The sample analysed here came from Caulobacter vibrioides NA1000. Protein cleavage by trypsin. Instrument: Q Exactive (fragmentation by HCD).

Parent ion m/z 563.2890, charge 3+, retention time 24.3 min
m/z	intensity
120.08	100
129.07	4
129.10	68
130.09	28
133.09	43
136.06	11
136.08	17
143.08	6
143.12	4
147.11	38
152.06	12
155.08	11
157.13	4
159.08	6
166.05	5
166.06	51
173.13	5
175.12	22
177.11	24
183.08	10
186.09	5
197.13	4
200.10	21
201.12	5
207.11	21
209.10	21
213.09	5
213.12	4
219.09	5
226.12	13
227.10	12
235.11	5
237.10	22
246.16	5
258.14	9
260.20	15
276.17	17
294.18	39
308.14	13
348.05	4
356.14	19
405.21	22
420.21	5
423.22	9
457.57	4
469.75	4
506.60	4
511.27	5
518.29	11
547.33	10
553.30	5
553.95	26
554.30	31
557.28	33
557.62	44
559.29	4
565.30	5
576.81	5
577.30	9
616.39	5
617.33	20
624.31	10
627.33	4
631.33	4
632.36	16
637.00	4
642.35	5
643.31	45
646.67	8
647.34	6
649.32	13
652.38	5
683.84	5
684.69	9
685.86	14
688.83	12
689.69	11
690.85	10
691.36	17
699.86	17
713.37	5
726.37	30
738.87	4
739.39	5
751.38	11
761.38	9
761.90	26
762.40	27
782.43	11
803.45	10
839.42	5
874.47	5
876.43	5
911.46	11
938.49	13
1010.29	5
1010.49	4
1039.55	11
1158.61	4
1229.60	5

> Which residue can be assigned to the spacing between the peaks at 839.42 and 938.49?
A difference of 99.07 is observed; it matches valine (V), residue mass 99.07.

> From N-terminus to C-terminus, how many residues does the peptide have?
Residues: 14.

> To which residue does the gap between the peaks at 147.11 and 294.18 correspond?
The peaks are 147.07 apart, matching phenylalanine (F) with residue mass 147.07.

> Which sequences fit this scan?
[+27.9949]-HAAIDRFVTPEEFK (strong, 90%)

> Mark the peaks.
imm(F) 120.08, y1-H2O 129.10, b1 166.06, precursor-NH3+++ 557.62, y2 294.18, y1 147.11, precursor-H2O+++ 557.28, y12++ 726.37, y1-NH3 130.09, y13++ 13C 762.40, y13++ 761.90, b2 237.10, y3-H2O 405.21, a2 209.10, int PEE 356.14, b3 308.14, b8 938.49, y5 649.32, int PE 227.10, b12-H2O++ 688.83, b11-H2O++ 624.31, y11++ 690.85, y3 423.22, int AA 143.08, b9-H2O++ 511.27, int VT-CO 173.13, y9++ 576.81, int VT 201.12, b2-H2O 219.09, b7 839.42, b7++ 420.21, b8++ 469.75